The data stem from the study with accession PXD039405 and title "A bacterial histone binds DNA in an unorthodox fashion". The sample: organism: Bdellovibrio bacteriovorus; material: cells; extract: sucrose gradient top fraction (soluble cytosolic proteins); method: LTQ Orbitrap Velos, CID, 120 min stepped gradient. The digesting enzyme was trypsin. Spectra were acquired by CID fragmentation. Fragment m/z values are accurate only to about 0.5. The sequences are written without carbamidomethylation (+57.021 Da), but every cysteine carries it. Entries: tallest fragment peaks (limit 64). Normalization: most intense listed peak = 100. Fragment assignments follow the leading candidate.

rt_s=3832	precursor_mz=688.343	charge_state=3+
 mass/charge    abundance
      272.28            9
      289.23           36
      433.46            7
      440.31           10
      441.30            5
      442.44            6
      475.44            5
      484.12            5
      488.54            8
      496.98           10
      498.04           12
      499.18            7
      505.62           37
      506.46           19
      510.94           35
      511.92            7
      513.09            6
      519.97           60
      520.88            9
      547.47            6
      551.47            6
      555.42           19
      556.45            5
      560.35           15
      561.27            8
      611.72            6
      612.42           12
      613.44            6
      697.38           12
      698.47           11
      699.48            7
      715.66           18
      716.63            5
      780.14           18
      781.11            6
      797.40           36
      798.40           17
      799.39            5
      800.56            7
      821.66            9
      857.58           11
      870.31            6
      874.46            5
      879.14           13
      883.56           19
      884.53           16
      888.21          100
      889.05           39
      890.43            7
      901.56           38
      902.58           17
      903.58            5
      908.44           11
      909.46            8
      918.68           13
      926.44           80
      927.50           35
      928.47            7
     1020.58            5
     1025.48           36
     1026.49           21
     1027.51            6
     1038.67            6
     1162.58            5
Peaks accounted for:
  272.28 y2-NH3
  289.23 y2
  442.44 b9-H2O^2+
  510.94 b10-H2O^2+
  519.97 b10^2+
  560.35 b11-H2O^2+
  612.42 b6
  613.44 b6 M+1
  699.48 b7
  715.66 b13^2+
  780.14 b14^2+
  797.40 y6
  798.40 y6 M+1
  800.56 b8
  821.66 b15-H2O^2+
  879.14 b16-H2O^2+
  883.56 b9-H2O
  888.21 b16^2+
  901.56 b9
  902.58 b9 M+1
  908.44 y7-H2O
  909.46 y7-H2O M+1
  918.68 y16^2+
  926.44 y7
  927.50 y7 M+1
  1020.58 b10-H2O
  1025.48 y8
  1026.49 y8 M+1
  1038.67 b10
  1162.58 y9
Best match: ARGITISTTHVEYETDNR
ID confidence: high, 99%
Modifications: none; Theoretical neutral mass: 2062.0079 Da; From protein: Elongation factor Tu (tuf, Q6MJ00); Residues: 58-75; Species: Bdellovibrio bacteriovorus; Measured neutral mass: 2062.007 Da; Stretches of unproven order: A1-R2, G3-I6, T15-D16, N17-R18